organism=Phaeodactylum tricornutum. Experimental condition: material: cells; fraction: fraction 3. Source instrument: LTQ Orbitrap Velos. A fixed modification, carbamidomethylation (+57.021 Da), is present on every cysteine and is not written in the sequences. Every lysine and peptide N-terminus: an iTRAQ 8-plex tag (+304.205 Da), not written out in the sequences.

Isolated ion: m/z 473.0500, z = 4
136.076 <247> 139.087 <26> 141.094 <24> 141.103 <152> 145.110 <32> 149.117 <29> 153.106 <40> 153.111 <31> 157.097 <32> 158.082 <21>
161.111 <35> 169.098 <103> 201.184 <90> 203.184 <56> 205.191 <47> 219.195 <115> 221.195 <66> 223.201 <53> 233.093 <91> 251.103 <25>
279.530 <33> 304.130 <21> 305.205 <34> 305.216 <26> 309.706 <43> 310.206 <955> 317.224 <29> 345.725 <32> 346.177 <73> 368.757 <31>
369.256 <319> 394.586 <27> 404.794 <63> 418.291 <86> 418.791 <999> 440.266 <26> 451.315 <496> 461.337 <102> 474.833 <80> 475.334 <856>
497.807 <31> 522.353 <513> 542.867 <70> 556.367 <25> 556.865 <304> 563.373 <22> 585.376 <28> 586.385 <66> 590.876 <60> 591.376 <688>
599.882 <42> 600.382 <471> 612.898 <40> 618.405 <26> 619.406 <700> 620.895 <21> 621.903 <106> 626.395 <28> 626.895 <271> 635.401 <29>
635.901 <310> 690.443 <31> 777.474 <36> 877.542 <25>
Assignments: Y immonium (136.076) | int. AP-CO (141.103) | int. AP (169.098) | int. YS-H2O (233.093) | int. YS (251.103) | tag ion (305.216) | y3²⁺ (310.206) | y4²⁺ (345.725) | b1²⁺ (369.256) | b2²⁺ (418.791) | y1 (451.315) | b3²⁺ (475.334) | y2 (522.353) | b4²⁺ (556.865) | b5-H2O²⁺ (591.376) | b5²⁺ (600.382) | y3 (619.406) | b6-H2O²⁺ (626.895) | b6²⁺ (635.901) | y4 (690.443) | y5 (777.474)
Best match: KVIYSAPAK, 99%
Chemical formula: C67[13C]21H149N20[15N]3O21
Mass error: -10.8 ppm
Share of listed intensity explained: 80%
Neutral mass: 1888.171 Da
Order not fixed by the main ion series: none